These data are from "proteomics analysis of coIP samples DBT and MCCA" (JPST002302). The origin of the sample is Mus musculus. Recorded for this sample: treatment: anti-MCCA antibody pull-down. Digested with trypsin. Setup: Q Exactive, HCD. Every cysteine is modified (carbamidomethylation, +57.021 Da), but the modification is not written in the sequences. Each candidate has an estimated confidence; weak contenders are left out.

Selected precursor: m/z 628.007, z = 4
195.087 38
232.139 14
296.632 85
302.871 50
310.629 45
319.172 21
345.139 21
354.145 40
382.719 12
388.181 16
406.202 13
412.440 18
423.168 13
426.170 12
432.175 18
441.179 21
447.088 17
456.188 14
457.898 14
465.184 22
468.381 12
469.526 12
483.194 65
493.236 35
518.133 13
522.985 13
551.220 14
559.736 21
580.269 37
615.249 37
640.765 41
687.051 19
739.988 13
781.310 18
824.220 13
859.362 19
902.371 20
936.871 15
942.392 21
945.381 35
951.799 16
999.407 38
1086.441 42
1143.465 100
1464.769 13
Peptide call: HGSGSGHSSSYGQHGSGSGW[Dioxidation]SSSSGR
Conf.: fairly confident, 90%
PTMs: dioxidation on W20 | Formula: C98H141N37O42 | Theoretical neutral mass: 2508.0035 Da | Matched intensity: 65% | Backbone bonds with an ion: 17 of 25 | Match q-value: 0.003 | Source protein: Hornerin (HRNR, Q86YZ3) | Protein's organism: Homo sapiens | Measured neutral mass: 2507.999 Da
Ion assignments:
ion	m/z
y2 +GR	232.139
y3 +S	319.172
y4 +S	406.202
y5 +S	493.236
y6 +S	580.269
y9 +SGW[Dioxidation]	942.392
y10 +G	999.407
y11 +S	1086.441
y12 +G	1143.465
y13++ +H	640.765
y19++	945.381
b2 +HG	195.087
b5 +SGS	426.170
b6 +G	483.194
b7++ +H	310.629
b8++ +S	354.145
b10++ +SS	441.179
b12++ +YG	551.220
b13++ +Q	615.249
b14+++ +H	456.188
y7-NH3	781.310
y19-NH3++	936.871
b6-H2O	465.184
b8-H2O++	345.139
b10-H2O++	432.175